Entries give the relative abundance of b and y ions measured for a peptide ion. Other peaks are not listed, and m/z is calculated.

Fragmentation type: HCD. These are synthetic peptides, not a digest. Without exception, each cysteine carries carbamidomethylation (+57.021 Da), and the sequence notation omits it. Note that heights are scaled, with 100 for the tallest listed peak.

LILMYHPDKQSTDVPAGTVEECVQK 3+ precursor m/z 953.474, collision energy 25
147.113 = 4 = y1
227.175 = 16 = b2
275.171 = 4 = y2
340.259 = 9 = b3
471.300 = 3 = b4
534.270 = 2 = y4
609.295 = 73 = y11²⁺
620.331 = 2 = b10²⁺
634.363 = 3 = b5
658.829 = 4 = y12²⁺
663.313 = 4 = y5
663.847 = 1 = b11²⁺
714.371 = 3 = b12²⁺
771.422 = 10 = b6
771.885 = 29 = b13²⁺
792.356 = 10 = y6
821.419 = 53 = b14²⁺
869.945 = 4 = b15²⁺
891.424 = 6 = y7
905.464 = 7 = b16²⁺
933.975 = 4 = b17²⁺
983.502 = 4 = b8
984.498 = 3 = b18²⁺
992.472 = 7 = y8
1034.033 = 3 = b19²⁺
1044.499 = 7 = y19²⁺
1049.493 = 16 = y9
1098.554 = 2 = b20²⁺
1111.597 = 3 = b9
1113.029 = 4 = y20²⁺
1120.530 = 11 = y10
1217.583 = 100 = y11
1239.655 = 2 = b10
1292.625 = 9 = b23²⁺
1316.623 = 10 = y23²⁺
1316.651 = 10 = y12
1431.678 = 2 = y13
1542.762 = 3 = b13
1641.830 = 17 = b14

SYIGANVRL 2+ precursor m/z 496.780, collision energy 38
132.102 = 1 = y1
251.103 = 19 = b2
288.203 = 3 = y2
387.271 = 3 = y3
501.314 = 5 = y4
572.352 = 11 = y5
629.373 = 100 = y6
742.457 = 44 = y7

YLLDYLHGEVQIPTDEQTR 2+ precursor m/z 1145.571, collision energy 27
175.119 = 6 = y1
277.155 = 5 = b2
404.225 = 5 = y3
505.266 = 7 = b4
533.268 = 23 = y4
668.329 = 15 = b5
755.368 = 19 = y13²⁺
781.413 = 11 = b6
811.910 = 8 = y14²⁺
846.395 = 100 = y7
893.442 = 20 = y15²⁺
918.472 = 31 = b7
950.955 = 14 = y16²⁺
959.479 = 15 = y8
975.493 = 7 = b8
1007.497 = 10 = y17²⁺
1087.538 = 25 = y9
1104.536 = 14 = b9
1186.606 = 13 = y10
1203.604 = 13 = b10
1315.649 = 14 = y11
1331.663 = 17 = b11
1372.670 = 48 = y12
1444.747 = 50 = b12
1509.729 = 34 = y13
1622.813 = 10 = y14
1757.875 = 11 = b15